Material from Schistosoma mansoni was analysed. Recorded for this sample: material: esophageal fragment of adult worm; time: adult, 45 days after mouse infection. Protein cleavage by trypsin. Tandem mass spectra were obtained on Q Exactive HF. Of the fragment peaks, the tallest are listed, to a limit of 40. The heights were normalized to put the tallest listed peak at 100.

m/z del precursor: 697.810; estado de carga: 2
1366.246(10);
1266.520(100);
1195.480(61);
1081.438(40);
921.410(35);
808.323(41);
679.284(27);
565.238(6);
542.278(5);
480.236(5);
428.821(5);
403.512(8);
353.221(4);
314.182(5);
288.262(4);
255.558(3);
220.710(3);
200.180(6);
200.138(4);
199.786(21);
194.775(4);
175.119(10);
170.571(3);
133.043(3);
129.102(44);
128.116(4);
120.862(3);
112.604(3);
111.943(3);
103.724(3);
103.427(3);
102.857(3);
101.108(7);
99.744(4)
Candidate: KANC(cam)IENC(cam)TER
Certainty: almost certain
Theoretical neutral mass: 1393.6078 Da; Share of listed intensity explained: 69%; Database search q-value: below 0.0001; Protein: Mitochondrial import inner membrane translocase subunit (A0A5K4F8L2); Protein positions: 62-72; Species: Schistosoma mansoni; Measured neutral mass: 1393.605 Da; Order taken from the database: C8-E10
Matched peaks:
- y1, 175.119
- y4, 565.238
- y5, 679.284
- y6, 808.323
- y7, 921.410
- y8, 1081.438
- y9, 1195.480
- y10, 1266.520
- b2, 200.138
- b3, 314.182
- a1, 101.108
- Imm-C(cam), 133.043